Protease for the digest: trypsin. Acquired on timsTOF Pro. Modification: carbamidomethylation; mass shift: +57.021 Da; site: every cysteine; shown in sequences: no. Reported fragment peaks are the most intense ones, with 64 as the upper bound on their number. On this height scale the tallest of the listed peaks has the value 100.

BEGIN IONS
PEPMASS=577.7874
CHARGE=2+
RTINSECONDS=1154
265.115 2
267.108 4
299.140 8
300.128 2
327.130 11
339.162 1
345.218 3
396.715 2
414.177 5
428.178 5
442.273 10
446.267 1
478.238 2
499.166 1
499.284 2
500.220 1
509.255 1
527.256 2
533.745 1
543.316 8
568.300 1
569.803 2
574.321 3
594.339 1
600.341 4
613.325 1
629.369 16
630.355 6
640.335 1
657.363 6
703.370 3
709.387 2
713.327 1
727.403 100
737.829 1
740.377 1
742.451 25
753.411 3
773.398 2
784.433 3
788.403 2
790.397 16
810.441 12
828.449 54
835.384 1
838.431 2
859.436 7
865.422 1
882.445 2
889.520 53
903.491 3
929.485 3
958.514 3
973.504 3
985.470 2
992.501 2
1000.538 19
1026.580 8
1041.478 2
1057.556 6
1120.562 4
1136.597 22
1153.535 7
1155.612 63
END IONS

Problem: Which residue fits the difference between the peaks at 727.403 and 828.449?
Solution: The gap comes to 101.046. The residue that fits is threonine (T), residue mass 101.048.

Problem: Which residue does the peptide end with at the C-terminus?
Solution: Arginine, R.

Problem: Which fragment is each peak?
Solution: 345.218 is y3; 442.273 is y4; 543.316 is y5; 630.355 is y6; 727.403 is y7; 828.449 is y8; 327.130 is b2; 428.178 is b3; 613.325 is y6-NH3; 709.387 is y7-H2O; 810.441 is y8-H2O; 973.504 is y9-H2O; 299.140 is a2; 265.115 is int YT

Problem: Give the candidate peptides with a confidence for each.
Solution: YYTPSTPIGR, 99%

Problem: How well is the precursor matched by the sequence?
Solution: theoretical_mz=577.7957; error=-14.3 ppm.